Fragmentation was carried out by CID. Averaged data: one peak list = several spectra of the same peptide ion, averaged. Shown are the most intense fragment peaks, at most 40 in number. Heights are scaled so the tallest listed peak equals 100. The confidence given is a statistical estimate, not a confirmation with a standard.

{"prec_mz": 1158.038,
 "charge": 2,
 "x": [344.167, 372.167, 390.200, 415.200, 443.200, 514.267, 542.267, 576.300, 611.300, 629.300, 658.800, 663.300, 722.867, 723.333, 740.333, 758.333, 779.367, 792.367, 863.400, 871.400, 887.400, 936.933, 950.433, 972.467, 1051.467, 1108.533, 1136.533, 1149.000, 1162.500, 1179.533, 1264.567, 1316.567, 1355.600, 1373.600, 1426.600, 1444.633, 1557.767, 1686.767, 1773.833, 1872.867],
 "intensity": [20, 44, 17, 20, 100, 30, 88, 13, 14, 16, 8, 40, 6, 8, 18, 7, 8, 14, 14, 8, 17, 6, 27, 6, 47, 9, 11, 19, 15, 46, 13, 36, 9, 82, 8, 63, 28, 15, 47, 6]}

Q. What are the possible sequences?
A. Q(-17.03)PYAVSELAGHQTSAESWGTGR, 99%

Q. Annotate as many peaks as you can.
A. 344.17 a3 | 372.17 b3 | 390.20 y4 | 415.20 a4 | 443.20 b4 | 514.27 a5 | 542.27 b5 | 576.30 y5 | 611.30 b6-H2O | 629.30 b6 | 658.80 y12²⁺ | 663.30 y6 | 740.33 b7-H2O | 758.33 b7 | 779.37 y15²⁺ | 792.37 y7 | 863.40 y8 | 871.40 b8 | 887.40 y17²⁺ | 936.93 y18²⁺ | 950.43 y9 | 972.47 y19²⁺ | 1051.47 y10 | 1108.53 a11 | 1136.53 b11 | 1149.00 parent-H2O²⁺ | 1162.50 y11-NH3 | 1179.53 y11 | 1264.57 b12 | 1316.57 y12 | 1355.60 y13-H2O | 1373.60 y13 | 1426.60 y14-H2O | 1444.63 y14 | 1557.77 y15 | 1686.77 y16 | 1773.83 y17 | 1872.87 y18

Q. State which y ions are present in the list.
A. y4, y5, y6, y7, y8, y9, y10, y11, y12, y13, y14, y15, y16, y17, y18 and y19.